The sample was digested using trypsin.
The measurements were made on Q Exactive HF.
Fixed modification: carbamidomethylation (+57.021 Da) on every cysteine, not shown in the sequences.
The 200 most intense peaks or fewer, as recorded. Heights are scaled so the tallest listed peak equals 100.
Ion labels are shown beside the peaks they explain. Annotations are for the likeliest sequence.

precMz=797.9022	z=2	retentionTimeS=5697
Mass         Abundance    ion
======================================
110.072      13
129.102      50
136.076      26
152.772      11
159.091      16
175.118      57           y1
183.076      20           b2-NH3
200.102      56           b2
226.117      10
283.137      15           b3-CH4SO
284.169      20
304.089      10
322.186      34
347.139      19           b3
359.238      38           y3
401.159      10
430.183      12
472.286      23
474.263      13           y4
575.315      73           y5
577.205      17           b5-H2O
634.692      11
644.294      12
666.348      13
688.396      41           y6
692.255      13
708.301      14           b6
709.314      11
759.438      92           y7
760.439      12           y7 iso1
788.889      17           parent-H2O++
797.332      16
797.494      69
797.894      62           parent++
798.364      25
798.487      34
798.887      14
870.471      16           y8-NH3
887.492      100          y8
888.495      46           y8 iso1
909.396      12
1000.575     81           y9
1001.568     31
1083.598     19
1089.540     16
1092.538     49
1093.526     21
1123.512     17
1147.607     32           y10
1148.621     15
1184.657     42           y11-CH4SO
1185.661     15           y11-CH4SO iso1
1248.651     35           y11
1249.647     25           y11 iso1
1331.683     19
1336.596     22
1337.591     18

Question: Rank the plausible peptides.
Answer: AQM[+15.9949]TM[+15.9949]IQAITDALR (confidence 99%)

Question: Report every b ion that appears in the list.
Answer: b2, b3 and b6.

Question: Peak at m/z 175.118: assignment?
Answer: m/z 175.118: y1, the last residue (R), charge 1+.